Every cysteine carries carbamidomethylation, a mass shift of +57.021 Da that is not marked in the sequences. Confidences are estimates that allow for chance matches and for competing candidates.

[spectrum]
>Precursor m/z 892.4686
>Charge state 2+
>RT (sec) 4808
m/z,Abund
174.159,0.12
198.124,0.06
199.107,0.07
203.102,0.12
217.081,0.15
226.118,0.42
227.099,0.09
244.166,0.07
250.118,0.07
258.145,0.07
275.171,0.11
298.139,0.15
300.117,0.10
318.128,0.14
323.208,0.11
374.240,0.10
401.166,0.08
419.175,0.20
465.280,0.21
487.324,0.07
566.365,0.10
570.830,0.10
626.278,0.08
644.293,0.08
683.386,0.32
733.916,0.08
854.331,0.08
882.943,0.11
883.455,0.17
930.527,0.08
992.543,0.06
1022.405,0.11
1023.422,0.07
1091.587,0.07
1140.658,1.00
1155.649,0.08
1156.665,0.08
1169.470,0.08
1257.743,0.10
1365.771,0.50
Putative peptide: TTDTPQPLENSLLVQK
Probability correct: 99%
Not ruled out: none
Mods: none | Formula: C77H130N20O28 | Theoretical neutral mass: 1782.9363 Da | Error: -7.7 ppm | Share of listed intensity explained: 70% | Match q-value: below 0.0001
Fragment ions: {"internal PQ-28": 198.124, "internal TP": 199.107, "b2": 203.102, "internal TD": 217.081, "internal PQ": 226.118, "y2-17": 258.145, "y2": 275.171, "b3-18": 300.117, "b3": 318.128, "y3": 374.240, "b4-18": 401.166, "b4": 419.175, "y4": 487.324, "y10(2+)": 570.830, "b6-18": 626.278, "b6": 644.293, "y12(2+)": 683.386, "y13(2+)": 733.916, "p-18(2+)": 883.455, "y8": 930.527, "y10": 1140.658, "y12": 1365.771}

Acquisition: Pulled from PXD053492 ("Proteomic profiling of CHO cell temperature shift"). Organism: Cricetulus griseus. Recorded for this sample: strain: CHO-K1 (monoclonal antibody producing); material: cells; medium: SFM-II; treatment: temperature shift to 31 °C. Protease used: trypsin. Instrument used: Orbitrap Eclipse. Fragmentation used: HCD.